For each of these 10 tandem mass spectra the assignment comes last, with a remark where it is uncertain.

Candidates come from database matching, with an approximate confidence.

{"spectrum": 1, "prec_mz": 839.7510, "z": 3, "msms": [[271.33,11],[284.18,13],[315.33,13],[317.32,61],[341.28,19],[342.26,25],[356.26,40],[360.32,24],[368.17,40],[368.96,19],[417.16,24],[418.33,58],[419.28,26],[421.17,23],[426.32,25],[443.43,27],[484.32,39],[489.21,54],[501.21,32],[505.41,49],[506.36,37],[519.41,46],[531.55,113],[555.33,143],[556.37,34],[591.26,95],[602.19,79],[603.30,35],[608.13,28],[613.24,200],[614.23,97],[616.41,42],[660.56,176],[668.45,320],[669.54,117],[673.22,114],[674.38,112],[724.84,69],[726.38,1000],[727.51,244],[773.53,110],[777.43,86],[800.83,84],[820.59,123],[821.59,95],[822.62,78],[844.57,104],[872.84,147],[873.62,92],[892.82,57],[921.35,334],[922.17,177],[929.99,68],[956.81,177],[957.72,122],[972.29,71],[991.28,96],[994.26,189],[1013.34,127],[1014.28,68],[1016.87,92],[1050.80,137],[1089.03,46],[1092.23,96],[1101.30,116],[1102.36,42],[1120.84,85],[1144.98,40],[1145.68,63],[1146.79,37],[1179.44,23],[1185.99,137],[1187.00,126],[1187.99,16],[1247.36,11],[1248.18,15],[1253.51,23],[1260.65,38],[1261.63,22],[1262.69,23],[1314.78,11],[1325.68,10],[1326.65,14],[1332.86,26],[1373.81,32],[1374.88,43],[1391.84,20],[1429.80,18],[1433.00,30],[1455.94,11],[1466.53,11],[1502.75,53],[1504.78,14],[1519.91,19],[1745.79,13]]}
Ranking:
- FGYVDFESAEDLEK(carb)ALELTGLK (probable, 85%)
Molecular formula: C114H173N25O39; Precursor error: -0.4 ppm; Explained intensity: 28%; Backbone bonds with an ion: 11 of 21
Peak labels:
y3: 317.32
b3: 368.17
y4: 418.33
y5: 531.55
y6: 660.56
y7: 773.53
y8: 844.57
b15++: 872.84
b16-NH3++: 921.35
b17++: 994.26
b18++: 1050.80
b19-H2O++: 1092.23
b19++: 1101.30
b20-H2O++: 1120.84
b10: 1145.68
b10 M+1: 1146.79
y21++ or b21++: 1185.99
b11: 1260.65
b11 M+1: 1261.63
b12: 1373.81
b13: 1502.75

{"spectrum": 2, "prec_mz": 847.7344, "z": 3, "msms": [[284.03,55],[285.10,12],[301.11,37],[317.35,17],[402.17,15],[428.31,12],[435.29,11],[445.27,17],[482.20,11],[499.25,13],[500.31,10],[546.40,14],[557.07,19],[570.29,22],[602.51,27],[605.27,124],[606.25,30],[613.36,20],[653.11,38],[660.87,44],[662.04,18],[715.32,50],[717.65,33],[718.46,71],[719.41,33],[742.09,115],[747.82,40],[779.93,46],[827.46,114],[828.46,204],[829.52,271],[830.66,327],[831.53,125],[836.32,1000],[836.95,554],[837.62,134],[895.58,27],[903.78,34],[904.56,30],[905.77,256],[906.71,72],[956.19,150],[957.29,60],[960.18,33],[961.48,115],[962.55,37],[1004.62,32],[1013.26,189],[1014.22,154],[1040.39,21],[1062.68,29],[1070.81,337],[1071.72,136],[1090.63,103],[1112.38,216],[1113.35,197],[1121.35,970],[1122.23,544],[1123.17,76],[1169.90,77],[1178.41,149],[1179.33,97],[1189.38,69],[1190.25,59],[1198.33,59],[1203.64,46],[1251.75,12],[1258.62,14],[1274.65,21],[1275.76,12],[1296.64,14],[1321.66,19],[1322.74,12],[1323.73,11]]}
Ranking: none found

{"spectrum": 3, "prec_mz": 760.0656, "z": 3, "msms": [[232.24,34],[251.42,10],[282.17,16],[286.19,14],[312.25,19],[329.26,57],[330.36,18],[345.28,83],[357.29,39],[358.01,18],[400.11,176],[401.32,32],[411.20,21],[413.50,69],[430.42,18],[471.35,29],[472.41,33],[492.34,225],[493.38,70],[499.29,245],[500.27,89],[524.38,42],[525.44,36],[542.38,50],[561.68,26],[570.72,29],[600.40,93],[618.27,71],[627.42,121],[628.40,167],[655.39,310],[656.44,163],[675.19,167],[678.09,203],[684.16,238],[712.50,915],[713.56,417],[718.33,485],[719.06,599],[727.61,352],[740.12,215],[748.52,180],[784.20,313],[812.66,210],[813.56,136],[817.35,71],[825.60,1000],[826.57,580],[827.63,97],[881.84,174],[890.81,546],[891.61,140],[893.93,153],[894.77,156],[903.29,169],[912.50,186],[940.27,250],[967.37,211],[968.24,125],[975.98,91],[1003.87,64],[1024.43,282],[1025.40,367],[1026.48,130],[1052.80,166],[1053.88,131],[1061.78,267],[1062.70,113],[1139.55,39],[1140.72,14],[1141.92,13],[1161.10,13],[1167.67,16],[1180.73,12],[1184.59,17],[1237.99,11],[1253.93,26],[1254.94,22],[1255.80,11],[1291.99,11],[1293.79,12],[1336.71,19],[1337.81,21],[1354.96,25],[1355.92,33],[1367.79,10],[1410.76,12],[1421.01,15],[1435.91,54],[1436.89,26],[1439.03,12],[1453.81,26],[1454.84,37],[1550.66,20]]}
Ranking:
- (carb)-LGDAVEQGVINNTVLGYFIGR (probable, 85%)
Molecular formula: C101H160N28O32; Precursor error: -0.2 ppm; Explained intensity: 69%; Backbone bonds with an ion: 13 of 20; Organism: Homo sapiens
Peak labels:
y2: 232.24
b3: 329.26
y3: 345.28
b4: 400.11
y7++: 413.50
a5: 471.35
y4: 492.34
y4 M+1: 493.38
b5: 499.29
b5 M+1: 500.27
a6: 600.40
y11++ or b12++: 627.42
b6: 628.40
y5: 655.39
y5 M+1: 656.44
b13++: 678.09
y12++: 684.16
y6: 712.50
y6 M+1: 713.56
b14-H2O++: 718.33
b14++: 727.61
b15++: 784.20
b16++: 812.66
y7: 825.60
y7 M+1: 826.57
y16++: 890.81
b17++: 893.93
b9: 912.50
y17++: 940.27
b18++ or y18-NH3++: 967.37
y18++: 975.98
y9 or b10: 1025.40
b20++ or y20-H2O++: 1052.80
y20++: 1061.78
b14: 1453.81

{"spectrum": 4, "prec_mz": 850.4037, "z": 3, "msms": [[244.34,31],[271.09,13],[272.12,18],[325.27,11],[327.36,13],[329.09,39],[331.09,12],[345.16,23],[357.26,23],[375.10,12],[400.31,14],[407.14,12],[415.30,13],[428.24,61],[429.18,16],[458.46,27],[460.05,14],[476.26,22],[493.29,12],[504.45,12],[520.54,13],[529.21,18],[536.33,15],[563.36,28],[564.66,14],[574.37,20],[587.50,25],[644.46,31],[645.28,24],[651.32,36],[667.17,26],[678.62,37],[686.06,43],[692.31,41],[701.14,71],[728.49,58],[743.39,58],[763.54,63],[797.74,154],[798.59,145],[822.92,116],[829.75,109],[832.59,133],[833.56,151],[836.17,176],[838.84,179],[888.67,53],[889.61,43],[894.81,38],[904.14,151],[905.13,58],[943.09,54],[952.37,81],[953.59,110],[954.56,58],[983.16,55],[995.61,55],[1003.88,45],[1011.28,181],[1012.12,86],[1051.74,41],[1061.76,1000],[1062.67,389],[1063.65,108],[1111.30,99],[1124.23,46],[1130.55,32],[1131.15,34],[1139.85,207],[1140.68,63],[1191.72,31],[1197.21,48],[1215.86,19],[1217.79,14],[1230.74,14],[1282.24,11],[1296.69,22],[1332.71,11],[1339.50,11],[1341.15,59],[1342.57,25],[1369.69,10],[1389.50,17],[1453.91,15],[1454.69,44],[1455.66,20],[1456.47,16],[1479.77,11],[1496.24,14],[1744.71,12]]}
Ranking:
- (carb)-DLGVTDVLC(cam)EAC(cam)DQLGWTKPTK (unlikely, 35%)
Peak labels:
b3: 329.09
y3: 345.16
b4: 428.24
b4 M+1: 429.18
y10++: 587.50
b6: 644.46
y21+++: 797.74
y14-NH3++ or y14-H2O++: 838.84
y15++: 904.14
y16++: 953.59
y17++: 1011.28
y18++: 1061.76
y19++: 1111.30
y20-H2O++: 1130.55
y20++: 1139.85

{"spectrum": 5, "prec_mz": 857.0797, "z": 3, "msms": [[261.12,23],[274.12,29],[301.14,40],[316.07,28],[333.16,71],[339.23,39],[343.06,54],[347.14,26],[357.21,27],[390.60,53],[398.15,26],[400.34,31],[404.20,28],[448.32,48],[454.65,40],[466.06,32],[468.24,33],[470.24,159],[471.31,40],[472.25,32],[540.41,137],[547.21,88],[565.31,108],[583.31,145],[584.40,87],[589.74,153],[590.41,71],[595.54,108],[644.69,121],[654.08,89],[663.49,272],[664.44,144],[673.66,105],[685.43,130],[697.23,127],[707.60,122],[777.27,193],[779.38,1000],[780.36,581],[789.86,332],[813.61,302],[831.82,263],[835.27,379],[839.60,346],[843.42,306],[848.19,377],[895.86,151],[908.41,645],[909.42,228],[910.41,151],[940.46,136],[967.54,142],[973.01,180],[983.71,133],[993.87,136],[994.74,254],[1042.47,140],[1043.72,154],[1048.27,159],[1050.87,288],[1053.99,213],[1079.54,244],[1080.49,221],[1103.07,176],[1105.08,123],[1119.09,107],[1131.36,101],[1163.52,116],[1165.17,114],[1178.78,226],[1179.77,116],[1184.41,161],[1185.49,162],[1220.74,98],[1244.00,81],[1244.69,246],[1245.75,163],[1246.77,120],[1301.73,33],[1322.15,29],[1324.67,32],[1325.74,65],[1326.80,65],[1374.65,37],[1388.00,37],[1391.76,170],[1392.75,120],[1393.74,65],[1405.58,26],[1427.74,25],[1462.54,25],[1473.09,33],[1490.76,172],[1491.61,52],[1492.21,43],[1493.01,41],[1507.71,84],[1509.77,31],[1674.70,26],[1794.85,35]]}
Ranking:
- SDPGLLTNTMDVFVK(carb)EPSFDWK (probable, 90%)
Molecular formula: C116H173N27O37S; Precursor error: -1.3 ppm; Explained intensity: 45%; Backbone bonds with an ion: 11 of 21; Organism: Homo sapiens
Peak labels:
y2: 333.16
b4-H2O: 339.23
b4: 357.21
y3: 448.32
y7++: 454.65
b5: 470.24
b5 M+1: 471.31
y8++: 540.41
b6-H2O: 565.31
b6: 583.31
y9++: 589.74
y6: 779.38
y6 M+1: 780.36
y20+++: 789.86
b15++: 831.82
b16++: 895.86
y7: 908.41
y7 M+1: 909.42
y16++: 993.87
y17++: 1050.87
y8: 1079.54
b20++: 1119.09
y20++: 1184.41
b12: 1244.69
b12 M+1: 1245.75
y10: 1325.74
y10 M+1: 1326.80
b13-NH3: 1374.65
b13: 1391.76
b13 M+1: 1392.75
b14: 1490.76
b14 M+1: 1491.61

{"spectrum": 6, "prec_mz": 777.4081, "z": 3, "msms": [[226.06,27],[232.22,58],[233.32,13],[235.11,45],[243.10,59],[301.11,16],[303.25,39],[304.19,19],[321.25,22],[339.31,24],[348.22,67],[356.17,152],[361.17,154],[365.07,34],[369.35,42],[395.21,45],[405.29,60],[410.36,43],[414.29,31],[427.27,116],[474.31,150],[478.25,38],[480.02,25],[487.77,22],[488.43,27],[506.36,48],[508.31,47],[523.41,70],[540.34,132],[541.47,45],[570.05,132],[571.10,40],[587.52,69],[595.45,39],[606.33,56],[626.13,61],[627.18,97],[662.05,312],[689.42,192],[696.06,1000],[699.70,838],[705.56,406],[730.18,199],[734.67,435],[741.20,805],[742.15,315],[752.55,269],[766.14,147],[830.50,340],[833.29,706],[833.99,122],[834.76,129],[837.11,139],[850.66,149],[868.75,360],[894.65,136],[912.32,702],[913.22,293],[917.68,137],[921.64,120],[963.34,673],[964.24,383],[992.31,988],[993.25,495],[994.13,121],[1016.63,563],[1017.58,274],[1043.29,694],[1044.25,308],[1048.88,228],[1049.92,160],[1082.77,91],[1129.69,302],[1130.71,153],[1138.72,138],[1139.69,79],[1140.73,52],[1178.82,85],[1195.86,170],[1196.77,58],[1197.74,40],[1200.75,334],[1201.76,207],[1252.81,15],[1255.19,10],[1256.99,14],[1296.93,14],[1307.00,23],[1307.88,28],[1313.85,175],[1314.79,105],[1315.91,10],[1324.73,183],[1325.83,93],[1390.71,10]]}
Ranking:
- YAIC(cam)SALAASALPALVMSK(carb)GHR (likely, 70%)
Peak labels:
b2: 235.11
b3: 348.22
y3: 369.35
b4: 508.31
y4: 540.34
y4 M+1: 541.47
y10++: 570.05
b5: 595.45
y5: 627.18
y12++: 662.05
y20+++: 699.70
y13++: 705.56
y14++: 741.20
y16++: 833.29
b8: 850.66
y17++: 868.75
y18++: 912.32
b9: 921.64
y19++: 992.31
y20++: 1048.88
y10: 1138.72
y10 M+1: 1139.69

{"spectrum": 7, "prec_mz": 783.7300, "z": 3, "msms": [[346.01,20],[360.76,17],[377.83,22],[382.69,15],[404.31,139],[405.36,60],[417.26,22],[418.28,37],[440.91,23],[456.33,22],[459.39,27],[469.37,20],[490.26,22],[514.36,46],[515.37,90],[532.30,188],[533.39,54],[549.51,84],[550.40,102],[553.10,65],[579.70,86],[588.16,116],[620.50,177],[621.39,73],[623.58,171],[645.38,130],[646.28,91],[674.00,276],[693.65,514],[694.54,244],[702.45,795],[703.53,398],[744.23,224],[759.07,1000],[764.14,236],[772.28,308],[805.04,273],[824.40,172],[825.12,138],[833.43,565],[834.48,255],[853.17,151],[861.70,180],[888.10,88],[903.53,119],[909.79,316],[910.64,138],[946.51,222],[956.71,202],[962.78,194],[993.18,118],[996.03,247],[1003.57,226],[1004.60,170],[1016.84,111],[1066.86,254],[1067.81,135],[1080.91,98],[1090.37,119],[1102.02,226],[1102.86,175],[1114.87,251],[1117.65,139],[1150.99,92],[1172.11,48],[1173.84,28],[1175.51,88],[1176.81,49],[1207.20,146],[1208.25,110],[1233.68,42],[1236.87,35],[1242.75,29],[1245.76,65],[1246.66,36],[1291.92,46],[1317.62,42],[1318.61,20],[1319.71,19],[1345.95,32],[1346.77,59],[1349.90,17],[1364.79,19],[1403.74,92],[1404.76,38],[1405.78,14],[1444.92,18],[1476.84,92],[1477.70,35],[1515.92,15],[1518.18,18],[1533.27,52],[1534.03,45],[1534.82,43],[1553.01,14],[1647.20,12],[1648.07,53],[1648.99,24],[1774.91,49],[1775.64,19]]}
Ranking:
- (carb)-KPLEC(cam)LDAFGATGIMGLQWAK (possible, 40%)
- K(carb)PLEC(cam)LDAFGATGIMGLQWAK (unlikely, 10%)
Localization is not certain.
Peak labels under the best match:
y3: 404.31
y7++: 417.26
y4-H2O: 514.36
y4-NH3: 515.37
y4: 532.30
y4 M+1: 533.39
y10++: 553.10
b10++ or y11++: 588.16
b11++: 623.58
y5: 645.38
b12++: 674.00
y6: 702.45
y6 M+1: 703.53
b14++: 759.07
b15++: 824.40
y7: 833.43
y7 M+1: 834.48
b16++: 853.17
b17++: 909.79
y8: 946.51
y9: 1003.57
y9 M+1: 1004.60
b19++: 1066.86
b20++: 1102.02
b9: 1117.65
y11: 1175.51
b12: 1346.77
b13: 1403.74
b13 M+1: 1404.76

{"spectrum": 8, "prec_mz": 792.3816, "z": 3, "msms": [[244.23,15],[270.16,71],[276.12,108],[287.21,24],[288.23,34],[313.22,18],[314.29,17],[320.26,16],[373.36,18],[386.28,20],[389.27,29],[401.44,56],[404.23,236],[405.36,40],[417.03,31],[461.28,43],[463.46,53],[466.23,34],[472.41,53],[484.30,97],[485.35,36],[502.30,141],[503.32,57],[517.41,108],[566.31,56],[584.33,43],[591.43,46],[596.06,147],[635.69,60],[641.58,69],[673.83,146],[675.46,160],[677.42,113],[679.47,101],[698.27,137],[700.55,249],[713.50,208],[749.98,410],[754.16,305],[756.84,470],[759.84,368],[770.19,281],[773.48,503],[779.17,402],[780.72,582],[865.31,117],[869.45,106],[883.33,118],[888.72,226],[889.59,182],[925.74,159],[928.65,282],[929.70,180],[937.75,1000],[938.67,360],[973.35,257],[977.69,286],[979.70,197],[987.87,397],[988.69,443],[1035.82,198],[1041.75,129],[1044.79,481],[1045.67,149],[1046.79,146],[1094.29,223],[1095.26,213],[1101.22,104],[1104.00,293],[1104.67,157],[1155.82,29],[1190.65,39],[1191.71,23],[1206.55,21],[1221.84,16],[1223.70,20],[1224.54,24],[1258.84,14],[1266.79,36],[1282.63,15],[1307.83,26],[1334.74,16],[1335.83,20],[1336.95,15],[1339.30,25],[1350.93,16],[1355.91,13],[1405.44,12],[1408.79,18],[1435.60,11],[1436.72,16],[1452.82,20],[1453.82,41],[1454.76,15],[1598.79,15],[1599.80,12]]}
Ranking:
- STVLTPMFVETQAS(ph)QGTLQTR (probable, 85%)
- STVLTPMFVETQASQGT(ph)LQTR (unlikely, 10%)
Localization is not certain.
Molecular formula: C98H164N27O37PS; Precursor error: -0.4 ppm; Explained intensity: 41%; Backbone bonds with an ion: 14 of 20; Organism: Homo sapiens
Peak labels under the best match:
b3-H2O: 270.16
y2: 276.12
b3: 288.23
b4: 401.44
y3: 404.23
y3 M+1: 405.36
y9-H3PO4++: 472.41
b5-H2O: 484.30
b5-H2O M+1: 485.35
b5: 502.30
b5 M+1: 503.32
y4: 517.41
y11++: 635.69
y6: 675.46
y12++: 700.55
y13++: 749.98
parent-H3PO4+++: 759.84
y16-H3PO4++ or y15++: 888.72
y16-H2O++: 928.65
y16++ or b18-H3PO4++: 937.75
b18-H2O++: 977.69
y17++: 987.87
b19-H2O++ or y9: 1041.75
y18++: 1044.79
y19++: 1094.29
b20++: 1101.22
b11: 1206.55
b12: 1334.74

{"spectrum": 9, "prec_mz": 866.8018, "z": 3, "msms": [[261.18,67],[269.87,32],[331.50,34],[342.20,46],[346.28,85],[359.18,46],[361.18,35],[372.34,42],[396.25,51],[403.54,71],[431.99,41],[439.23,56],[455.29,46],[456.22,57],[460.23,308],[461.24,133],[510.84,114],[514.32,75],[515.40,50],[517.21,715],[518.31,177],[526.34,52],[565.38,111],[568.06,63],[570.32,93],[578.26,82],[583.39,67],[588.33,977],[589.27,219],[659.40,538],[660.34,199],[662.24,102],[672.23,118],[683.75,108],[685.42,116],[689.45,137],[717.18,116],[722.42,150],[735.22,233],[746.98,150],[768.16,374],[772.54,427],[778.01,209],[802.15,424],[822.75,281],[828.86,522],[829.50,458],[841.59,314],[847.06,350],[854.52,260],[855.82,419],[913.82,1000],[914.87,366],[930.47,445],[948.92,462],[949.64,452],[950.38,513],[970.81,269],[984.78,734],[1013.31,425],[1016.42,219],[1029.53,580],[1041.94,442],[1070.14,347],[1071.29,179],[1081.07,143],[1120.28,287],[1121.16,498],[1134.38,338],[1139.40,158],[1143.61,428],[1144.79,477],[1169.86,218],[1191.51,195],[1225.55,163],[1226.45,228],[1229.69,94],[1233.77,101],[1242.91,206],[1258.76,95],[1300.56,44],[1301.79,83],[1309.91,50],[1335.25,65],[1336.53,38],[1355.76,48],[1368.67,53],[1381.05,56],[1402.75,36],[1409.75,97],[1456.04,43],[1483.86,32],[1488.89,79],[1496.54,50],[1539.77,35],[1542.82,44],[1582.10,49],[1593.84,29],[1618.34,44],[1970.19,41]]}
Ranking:
- (carb)-APFPLYALQVDPSTGLLIAAGGGGAAK (likely, 80%)
Peak labels:
b3-NH3: 342.20
y4: 346.28
b3: 359.18
b4-NH3: 439.23
b4: 456.22
y6: 460.23
y7: 517.21
y7 M+1: 518.31
y8: 588.33
y8 M+1: 589.27
y9: 659.40
y9 M+1: 660.34
y10 or b14++: 772.54
y18++: 778.01
b17++: 913.82
b18++: 970.81
b20++: 1041.94
b21++: 1070.14
b10: 1143.61
b25++: 1191.51
y26-H2O++: 1233.77
y26++: 1242.91
b11: 1258.76
b12: 1355.76

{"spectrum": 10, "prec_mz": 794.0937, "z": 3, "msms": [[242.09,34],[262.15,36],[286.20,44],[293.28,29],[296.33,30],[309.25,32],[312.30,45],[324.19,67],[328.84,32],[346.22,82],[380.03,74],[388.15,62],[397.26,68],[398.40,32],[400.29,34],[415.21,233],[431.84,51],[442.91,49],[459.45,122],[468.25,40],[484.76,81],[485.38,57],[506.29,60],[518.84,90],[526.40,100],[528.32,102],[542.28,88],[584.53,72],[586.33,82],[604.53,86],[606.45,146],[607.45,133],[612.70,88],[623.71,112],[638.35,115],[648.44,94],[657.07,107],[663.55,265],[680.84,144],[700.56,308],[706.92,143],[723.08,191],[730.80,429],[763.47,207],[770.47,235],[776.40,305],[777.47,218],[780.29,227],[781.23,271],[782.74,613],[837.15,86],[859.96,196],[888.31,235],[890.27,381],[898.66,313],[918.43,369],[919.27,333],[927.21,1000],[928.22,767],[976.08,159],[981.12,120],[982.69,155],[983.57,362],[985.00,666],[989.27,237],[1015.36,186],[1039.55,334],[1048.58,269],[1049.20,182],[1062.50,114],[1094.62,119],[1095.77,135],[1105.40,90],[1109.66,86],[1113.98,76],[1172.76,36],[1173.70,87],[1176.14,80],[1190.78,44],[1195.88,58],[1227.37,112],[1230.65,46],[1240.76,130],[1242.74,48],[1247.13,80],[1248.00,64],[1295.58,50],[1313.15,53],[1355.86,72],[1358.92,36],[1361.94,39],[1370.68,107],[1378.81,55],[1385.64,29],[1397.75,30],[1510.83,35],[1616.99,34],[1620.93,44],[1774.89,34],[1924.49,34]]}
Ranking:
- TAIELGPLWSSSLFNTGFLK(carb)R (unlikely, 25%)
Peak labels:
b3: 286.20
y2: 346.22
b4-H2O: 397.26
b4: 415.21
y3: 459.45
b5: 528.32
y10-H2O++: 604.53
y4: 606.45
y11++: 657.07
y5: 663.55
y12++: 700.56
b17++: 888.31
y15++: 898.66
y16++: 927.21
y17++: 983.57
b20-H2O++: 1094.62
b12: 1242.74
b13: 1355.86
b15: 1616.99
b17: 1774.89

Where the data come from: Species in the dataset: Homo sapiens and Mus musculus. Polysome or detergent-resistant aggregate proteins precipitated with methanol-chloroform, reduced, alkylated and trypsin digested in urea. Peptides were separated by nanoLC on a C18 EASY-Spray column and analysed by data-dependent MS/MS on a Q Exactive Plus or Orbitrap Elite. Digestion of the proteins employed trypsin. Expect fragment mass errors of up to 0.5 m/z.